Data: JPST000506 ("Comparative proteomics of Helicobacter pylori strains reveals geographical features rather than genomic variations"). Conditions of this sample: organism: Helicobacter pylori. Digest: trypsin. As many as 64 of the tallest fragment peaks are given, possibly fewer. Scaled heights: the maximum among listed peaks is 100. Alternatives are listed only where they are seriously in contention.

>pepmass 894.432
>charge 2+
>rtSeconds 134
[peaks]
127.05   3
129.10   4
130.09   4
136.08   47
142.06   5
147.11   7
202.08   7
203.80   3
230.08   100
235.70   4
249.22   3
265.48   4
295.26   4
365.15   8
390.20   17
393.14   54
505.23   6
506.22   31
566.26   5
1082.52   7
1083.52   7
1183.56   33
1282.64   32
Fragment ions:
- 147.11: y1+ +K
- 390.20: y4+ +GAD
- 505.23: y5+ +D
- 1082.52: y10+
- 1183.56: y11+ +T
- 1282.64: y12+ +V
- 230.08: b2+ +(+57.02)-DG
- 393.14: b3+ +Y
- 506.22: b4+ +I
- 129.10: y1-H2O+
- 130.09: y1-NH3+
- 202.08: a2+
- 365.15: a3+
- 136.08: immonium Y
- 1083.52: y10+ 13C
Proposed peptides:
1. (+57.02)-DGYIVTNNHVIDGADK (leaning)
2. D(+57.02)GYIVTNNHVIDGADK (doubtful)
Precursor neutral mass: 1786.849 Da